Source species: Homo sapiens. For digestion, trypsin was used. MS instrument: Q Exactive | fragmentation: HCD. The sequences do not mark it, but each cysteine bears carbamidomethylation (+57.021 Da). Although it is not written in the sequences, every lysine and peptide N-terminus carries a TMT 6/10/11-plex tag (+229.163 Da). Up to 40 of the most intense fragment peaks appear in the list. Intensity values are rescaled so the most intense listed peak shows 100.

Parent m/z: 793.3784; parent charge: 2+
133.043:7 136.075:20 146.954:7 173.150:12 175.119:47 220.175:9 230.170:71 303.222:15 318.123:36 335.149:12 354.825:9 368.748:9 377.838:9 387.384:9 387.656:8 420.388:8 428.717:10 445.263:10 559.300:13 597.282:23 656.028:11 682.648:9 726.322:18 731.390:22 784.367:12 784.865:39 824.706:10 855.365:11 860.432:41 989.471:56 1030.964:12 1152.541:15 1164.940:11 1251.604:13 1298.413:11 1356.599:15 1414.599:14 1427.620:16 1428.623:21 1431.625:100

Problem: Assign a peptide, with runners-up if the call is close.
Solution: TNNTAEEYVCR [0.99]

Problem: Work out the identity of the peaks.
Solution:
* 133.043 = immonium C(cam)
* 136.075 = immonium Y
* 175.119 = y1
* 230.170 = cleaved tag
* 303.222 = a1
* 318.123 = y2-NH3
* 335.149 = y2
* 445.263 = b2
* 559.300 = b3
* 597.282 = y4
* 726.322 = y5
* 731.390 = b5
* 784.367 = precursor-H2O 2+
* 784.865 = precursor-NH3 2+
* 855.365 = y6
* 860.432 = b6
* 989.471 = b7
* 1152.541 = b8
* 1251.604 = b9